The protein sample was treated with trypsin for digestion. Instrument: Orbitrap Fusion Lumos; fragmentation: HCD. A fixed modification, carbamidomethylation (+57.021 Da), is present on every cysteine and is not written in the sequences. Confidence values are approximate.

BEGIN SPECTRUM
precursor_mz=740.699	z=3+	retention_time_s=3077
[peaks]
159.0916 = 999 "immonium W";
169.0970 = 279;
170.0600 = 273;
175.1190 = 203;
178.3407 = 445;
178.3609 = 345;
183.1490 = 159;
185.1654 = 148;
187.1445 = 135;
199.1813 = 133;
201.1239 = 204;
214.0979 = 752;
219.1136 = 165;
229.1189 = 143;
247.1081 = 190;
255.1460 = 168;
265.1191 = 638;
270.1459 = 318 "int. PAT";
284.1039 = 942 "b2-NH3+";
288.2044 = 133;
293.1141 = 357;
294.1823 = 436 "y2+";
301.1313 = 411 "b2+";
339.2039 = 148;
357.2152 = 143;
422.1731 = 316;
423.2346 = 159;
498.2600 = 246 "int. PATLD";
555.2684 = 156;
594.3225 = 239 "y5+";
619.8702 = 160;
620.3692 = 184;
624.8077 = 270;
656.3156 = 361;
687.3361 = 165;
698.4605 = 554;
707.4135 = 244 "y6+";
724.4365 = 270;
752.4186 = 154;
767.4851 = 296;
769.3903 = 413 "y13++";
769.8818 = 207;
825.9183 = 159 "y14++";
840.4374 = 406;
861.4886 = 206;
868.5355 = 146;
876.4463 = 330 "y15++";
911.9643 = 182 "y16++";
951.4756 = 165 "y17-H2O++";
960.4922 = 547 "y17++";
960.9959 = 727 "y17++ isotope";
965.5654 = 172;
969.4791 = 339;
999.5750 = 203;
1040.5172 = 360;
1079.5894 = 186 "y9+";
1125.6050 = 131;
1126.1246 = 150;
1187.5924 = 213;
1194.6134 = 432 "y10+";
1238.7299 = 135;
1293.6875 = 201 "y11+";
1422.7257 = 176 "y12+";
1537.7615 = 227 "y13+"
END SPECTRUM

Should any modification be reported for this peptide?
No, none to report.

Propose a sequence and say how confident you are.
WNPATLDEVDDEKINSVFK
Probability correct: 99%

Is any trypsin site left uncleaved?
No cut occurred after K13, so the count is 1.

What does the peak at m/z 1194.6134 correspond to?
It is y10+ at m/z 1194.6134: the last 10 residues (DDEKINSVFK), charge 1+.